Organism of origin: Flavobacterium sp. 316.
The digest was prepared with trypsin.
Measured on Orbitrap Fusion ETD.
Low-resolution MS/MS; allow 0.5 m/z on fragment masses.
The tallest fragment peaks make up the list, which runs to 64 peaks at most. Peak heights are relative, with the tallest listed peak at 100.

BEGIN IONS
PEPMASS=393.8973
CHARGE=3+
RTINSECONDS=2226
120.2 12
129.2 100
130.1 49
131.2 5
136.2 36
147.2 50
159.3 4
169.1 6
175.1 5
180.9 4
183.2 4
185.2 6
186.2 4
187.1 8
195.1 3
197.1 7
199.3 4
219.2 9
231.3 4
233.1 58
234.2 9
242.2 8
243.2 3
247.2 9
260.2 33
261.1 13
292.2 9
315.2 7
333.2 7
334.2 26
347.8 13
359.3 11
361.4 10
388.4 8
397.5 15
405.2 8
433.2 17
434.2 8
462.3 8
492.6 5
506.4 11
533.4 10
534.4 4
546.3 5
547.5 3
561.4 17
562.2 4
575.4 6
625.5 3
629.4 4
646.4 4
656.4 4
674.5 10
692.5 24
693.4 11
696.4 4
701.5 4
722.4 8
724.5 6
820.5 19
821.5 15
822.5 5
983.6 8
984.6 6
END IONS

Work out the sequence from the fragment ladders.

At charge 3+, a precursor m/z of 393.8973 gives a neutral mass of 1178.670 Da.

The y ions, taken from the C-terminus, build up from water plus a proton (19.018):
y1 147.2: +128.2 = K/Q
y2 260.2: +113.0 = L/I
y3 359.3: +99.1 = V
y4 506.4: +147.1 = F
y(n) 692.5: +186.1 = maybe W, or A + D, or E + G, or S + V; order not shown
y(n) 820.5: +128.0 = K/Q
y(n) 983.6: +163.1 = Y
Interval from the last y ion to the full peptide (MH+): 196.1 = maybe P + V; order not shown

Together the steps give [gap 196.1]Y(K/Q)[gap 186.1]FVL(K/Q), with each open stretch written as its mass. Read L as L or I.

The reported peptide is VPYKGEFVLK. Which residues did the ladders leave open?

196.1 Da is VP, whose residues add up to 196.121.
186.1 Da is GE, whose residues add up to 186.064.
Calculated mass 1178.670 Da; observed 1178.670 Da.

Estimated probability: 0.99
Fragment ions: {"120.2": "imm F", "129.2": "y1-H2O", "136.2": "imm Y", "147.2": "y1", "169.1": "a2", "197.1": "b2", "242.2": "y2-H2O", "260.2": "y2", "359.3": "y3", "506.4": "y4", "656.4": "b6-H2O", "674.5": "b6 or y6-H2O", "692.5": "y6", "693.4": "y6 isotope", "820.5": "y7", "983.6": "y8", "984.6": "y8 isotope"}